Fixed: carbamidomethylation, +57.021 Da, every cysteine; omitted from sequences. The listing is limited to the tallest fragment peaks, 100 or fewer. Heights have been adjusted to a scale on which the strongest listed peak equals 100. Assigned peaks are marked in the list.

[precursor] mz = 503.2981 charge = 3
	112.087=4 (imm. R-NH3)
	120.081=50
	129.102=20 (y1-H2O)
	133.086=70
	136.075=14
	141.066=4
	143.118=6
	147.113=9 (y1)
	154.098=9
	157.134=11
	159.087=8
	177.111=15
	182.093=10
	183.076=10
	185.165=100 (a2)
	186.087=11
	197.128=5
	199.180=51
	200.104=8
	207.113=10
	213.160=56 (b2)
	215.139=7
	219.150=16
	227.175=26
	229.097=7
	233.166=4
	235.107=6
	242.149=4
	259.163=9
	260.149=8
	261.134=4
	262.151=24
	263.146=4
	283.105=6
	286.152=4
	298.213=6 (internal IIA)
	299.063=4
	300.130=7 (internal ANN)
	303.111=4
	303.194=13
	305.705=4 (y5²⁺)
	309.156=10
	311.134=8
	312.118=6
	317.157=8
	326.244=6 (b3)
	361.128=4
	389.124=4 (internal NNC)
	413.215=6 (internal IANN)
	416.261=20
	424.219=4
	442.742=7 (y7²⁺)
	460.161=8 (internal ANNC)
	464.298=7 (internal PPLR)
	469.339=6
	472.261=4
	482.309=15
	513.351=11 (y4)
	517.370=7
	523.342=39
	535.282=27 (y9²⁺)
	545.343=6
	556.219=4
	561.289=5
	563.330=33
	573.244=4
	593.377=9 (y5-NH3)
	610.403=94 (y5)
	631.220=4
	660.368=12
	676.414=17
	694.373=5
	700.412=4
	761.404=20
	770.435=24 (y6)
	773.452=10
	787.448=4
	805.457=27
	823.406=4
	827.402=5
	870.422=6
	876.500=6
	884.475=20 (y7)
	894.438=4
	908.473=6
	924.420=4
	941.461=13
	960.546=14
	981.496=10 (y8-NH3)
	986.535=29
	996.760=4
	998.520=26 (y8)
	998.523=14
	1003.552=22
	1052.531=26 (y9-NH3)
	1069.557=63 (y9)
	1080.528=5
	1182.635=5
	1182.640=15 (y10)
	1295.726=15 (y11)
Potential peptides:
  LVIIANNCPPLRK | 0.99
Modifications: only the fixed ones
Formula: C67H118N20O17S
Calculated mass: 1506.8705 Da
Intensity explained: 40%
Backbone bonds with an ion: 9 of 12
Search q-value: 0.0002
Precursor neutral mass: 1506.872 Da
Probably co-isolated: QAELFLQR, 2+, precursor 502.78. Ions: b2 200.104, y3 416.261, y4 563.330, y5 676.414, y6 805.457, y7 876.500

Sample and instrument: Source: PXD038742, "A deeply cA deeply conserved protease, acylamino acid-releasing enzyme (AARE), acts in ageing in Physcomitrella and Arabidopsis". Conditions of this sample: organism: Physcomitrella patens. The proteins were cleaved with trypsin. Mass spectrometer used: Q Exactive.